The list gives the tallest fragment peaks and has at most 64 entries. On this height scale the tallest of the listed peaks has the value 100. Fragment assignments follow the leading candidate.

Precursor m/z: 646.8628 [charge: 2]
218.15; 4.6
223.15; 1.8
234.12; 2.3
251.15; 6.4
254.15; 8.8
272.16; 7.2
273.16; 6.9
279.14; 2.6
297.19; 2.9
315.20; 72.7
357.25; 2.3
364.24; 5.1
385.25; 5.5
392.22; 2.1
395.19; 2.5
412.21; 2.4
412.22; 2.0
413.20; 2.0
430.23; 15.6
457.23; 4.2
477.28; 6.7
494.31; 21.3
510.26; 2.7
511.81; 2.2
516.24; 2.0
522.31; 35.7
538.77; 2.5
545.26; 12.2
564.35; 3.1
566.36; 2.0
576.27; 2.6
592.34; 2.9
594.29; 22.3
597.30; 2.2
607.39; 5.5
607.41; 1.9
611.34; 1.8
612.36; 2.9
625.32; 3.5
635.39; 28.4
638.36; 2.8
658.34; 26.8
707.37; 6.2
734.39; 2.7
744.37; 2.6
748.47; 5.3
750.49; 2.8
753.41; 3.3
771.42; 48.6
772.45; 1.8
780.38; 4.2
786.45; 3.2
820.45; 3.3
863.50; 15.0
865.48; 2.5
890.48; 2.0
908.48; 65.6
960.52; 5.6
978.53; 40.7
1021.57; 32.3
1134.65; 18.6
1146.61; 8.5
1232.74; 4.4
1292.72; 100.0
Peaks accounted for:
218.15 y2
315.20 y3
430.23 y4
545.26 y5
658.34 y6
771.42 y7
908.48 y8
1021.57 y9
1134.65 y10
611.34 y11++
272.16 b3
385.25 b4
522.31 b5
635.39 b6
748.47 b7
863.50 b8
978.53 b9
1146.61 b11
297.19 y3-H2O
412.22 y4-H2O
413.20 y4-NH3
753.41 y7-H2O
890.48 y8-H2O
254.15 b3-H2O
960.52 b9-H2O
357.25 a4
494.31 a5
607.39 a6
638.36 parent-NH3++
1292.72 parent
251.15 internal-LH
364.24 internal-ILH
457.23 internal-LLDD
Putative peptide: ASILHLLDDPAK
Estimated confidence: very high, 99%
Mods: none; Calculated mass: 1291.7136 Da; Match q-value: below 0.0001; Neutral mass: 1291.711 Da; Order not shown by the fragments: none

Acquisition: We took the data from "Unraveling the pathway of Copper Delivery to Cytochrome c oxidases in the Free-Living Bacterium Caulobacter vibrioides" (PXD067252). The sample was taken from Caulobacter vibrioides NA1000. The sample: strain: NA1000; material: whole cells. The digestion used trypsin. MS instrument: timsTOF Pro.